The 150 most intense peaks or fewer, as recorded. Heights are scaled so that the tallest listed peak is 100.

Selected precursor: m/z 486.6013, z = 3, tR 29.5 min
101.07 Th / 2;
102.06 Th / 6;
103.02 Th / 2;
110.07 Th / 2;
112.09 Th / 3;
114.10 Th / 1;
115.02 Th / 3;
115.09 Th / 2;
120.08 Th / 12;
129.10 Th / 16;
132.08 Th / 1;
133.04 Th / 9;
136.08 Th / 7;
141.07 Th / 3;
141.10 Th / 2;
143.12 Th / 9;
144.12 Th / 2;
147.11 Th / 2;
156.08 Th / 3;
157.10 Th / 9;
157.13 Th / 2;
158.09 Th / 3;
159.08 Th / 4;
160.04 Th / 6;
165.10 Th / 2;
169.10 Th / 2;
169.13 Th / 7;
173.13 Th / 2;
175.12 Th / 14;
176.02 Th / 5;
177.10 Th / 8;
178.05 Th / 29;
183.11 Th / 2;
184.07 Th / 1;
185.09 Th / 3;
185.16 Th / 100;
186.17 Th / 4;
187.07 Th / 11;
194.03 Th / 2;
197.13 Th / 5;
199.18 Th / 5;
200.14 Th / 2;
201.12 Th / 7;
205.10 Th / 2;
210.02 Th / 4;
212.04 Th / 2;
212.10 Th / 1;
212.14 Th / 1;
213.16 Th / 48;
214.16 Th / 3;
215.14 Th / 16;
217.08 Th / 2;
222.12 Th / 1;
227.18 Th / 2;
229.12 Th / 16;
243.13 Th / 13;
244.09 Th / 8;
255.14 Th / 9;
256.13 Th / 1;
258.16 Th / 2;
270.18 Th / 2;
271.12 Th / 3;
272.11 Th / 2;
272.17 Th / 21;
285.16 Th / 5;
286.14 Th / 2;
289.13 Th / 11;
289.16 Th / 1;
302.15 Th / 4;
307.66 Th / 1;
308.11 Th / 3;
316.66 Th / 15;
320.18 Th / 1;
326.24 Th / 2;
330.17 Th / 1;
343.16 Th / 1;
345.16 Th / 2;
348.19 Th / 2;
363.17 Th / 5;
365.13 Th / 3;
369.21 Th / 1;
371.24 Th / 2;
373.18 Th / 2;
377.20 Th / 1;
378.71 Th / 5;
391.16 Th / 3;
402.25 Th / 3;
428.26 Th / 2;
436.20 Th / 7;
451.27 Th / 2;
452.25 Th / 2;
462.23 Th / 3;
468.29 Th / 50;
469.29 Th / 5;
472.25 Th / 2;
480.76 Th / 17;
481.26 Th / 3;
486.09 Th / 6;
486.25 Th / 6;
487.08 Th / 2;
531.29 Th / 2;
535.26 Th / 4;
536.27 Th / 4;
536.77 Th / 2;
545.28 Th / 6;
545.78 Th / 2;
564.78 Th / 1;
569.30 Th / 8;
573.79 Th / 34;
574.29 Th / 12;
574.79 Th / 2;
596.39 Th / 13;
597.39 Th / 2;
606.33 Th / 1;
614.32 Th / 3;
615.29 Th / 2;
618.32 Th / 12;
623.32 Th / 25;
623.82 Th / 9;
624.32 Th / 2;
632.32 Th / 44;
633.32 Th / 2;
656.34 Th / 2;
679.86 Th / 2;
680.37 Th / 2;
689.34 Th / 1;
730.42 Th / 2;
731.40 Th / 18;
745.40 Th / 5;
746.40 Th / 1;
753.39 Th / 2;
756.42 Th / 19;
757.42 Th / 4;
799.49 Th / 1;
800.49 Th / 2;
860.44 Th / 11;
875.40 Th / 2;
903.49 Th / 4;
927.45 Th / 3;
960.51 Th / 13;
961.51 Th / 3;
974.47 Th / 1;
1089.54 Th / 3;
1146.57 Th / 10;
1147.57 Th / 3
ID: VLVGEGFC[Carbamidomethyl]KPVPR [99%]
Modified residues: carbamidomethylation on C8 | Elemental formula: C66H108N18O17S | Neutral mass: 1456.782 Da | Order not shown by the fragments: none
Peak identities: 102.06: E immonium; 112.09: R-NH3 immonium; 120.08: F immonium; 129.10: int VG-CO; 133.04: C(cam) immonium; 157.10: int VG; 158.09: y1-NH3; 159.08: int GE-CO; 169.13: int PV-CO; 175.12: y1; 177.10: int GF-CO; 185.16: a2; 186.17: a2 M+1; 187.07: int GE; 197.13: int PV; 205.10: int GF; 213.16: b2; 214.16: b2 M+1; 244.09: int GEG; 255.14: y2-NH3; 270.18: int LVG; 272.17: y2; 286.14: int VGE; 289.13: int C[Carbamidomethyl]K; 308.11: int FC[Carbamidomethyl]; 343.16: int VGEG; 365.13: int GFC[Carbamidomethyl]; 371.24: y3; 378.71: y6++; 391.16: int GEGF; 451.27: y4-NH3; 452.25: y7++; 468.29: y4; 469.29: y4 M+1; 480.76: y8++; 481.26: y8++ M+1; 536.27: y9-H2O++; 536.77: y9-H2O++ M+1; 545.28: y9++; 545.78: y9++ M+1; 564.78: y10-H2O++; 573.79: y10++; 574.29: y10++ M+1; 574.79: y10++ M+2; 596.39: y5; 597.39: y5 M+1; 614.32: y11-H2O++; 623.32: y11++; 623.82: y11++ M+1; 624.32: y11++ M+2; 679.86: y12++; 680.37: y12++ M+1; 756.42: y6; 757.42: y6 M+1; 903.49: y7; 960.51: y8; 961.51: y8 M+1; 1089.54: y9; 1146.57: y10; 1147.57: y10 M+1

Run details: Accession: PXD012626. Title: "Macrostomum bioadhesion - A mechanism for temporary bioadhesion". The analysed material came from Macrostomum lignano. The sample: strain: DV1; material: adhesive footprints. The peptides come from proteins digested with trypsin. Run on Q Exactive, fragmented with HCD.